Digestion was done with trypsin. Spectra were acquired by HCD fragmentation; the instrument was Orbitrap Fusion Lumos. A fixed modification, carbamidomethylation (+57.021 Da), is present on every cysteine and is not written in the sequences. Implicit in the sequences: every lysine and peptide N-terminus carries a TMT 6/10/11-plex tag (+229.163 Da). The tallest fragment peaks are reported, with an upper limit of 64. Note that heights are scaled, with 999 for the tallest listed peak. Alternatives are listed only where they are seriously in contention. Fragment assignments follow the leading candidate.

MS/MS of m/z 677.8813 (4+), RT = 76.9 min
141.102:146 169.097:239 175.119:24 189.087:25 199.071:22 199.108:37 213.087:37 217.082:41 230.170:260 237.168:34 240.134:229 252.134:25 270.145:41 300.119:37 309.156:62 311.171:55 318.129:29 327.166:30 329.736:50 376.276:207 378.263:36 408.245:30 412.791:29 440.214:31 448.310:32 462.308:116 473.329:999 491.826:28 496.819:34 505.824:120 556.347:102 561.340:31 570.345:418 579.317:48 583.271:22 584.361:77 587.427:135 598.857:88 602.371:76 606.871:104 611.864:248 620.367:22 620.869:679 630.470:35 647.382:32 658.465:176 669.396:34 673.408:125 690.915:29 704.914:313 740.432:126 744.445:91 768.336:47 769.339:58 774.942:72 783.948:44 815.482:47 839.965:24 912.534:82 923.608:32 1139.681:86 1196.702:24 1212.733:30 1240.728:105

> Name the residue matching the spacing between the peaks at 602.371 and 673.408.
gap=71.037; residue=alanine (A); residue mass=71.037

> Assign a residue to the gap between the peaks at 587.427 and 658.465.
Spacing 71.038 -> alanine (A), residue mass 71.037.

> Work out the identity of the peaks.
m/z 376.28: y1
m/z 473.33: y2
m/z 237.17: y2++
m/z 602.37: y3
m/z 673.41: y4
m/z 744.45: y5
m/z 815.48: y6
m/z 408.25: y6++
m/z 912.53: y7
m/z 587.43: b1
m/z 658.47: b2
m/z 329.74: b2++
m/z 378.26: b3++
m/z 923.61: b5
m/z 462.31: b5++
m/z 505.82: b6++
m/z 1139.68: b7
m/z 570.35: b7++
m/z 1240.73: b8
m/z 620.87: b8++
m/z 669.40: b9++
m/z 704.91: b10++
m/z 740.43: b11++
m/z 783.95: b12++
m/z 584.36: y3-H2O
m/z 496.82: b6-H2O++
m/z 561.34: b7-H2O++
m/z 611.86: b8-H2O++
m/z 774.94: b12-H2O++
m/z 630.47: a2
m/z 1212.73: a8
m/z 141.10: internal-AP-CO
m/z 169.10: internal-AP
m/z 189.09: internal-SE-CO
m/z 199.07: internal-SE-H2O
m/z 199.11: internal-TP
m/z 217.08: internal-SE
m/z 240.13: internal-PAA
m/z 252.13: internal-TPA-H2O
m/z 270.15: internal-TPA
m/z 300.12: internal-SET-H2O
m/z 311.17: internal-PAAA
m/z 318.13: internal-SET
m/z 327.17: internal-PAAS
m/z 440.21: internal-PAAAE
m/z 583.27: internal-PPASET
m/z 230.17: intact tag

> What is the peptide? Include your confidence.
KAPPASETPAASETPAAAEPK
Confidence in the match: 0.99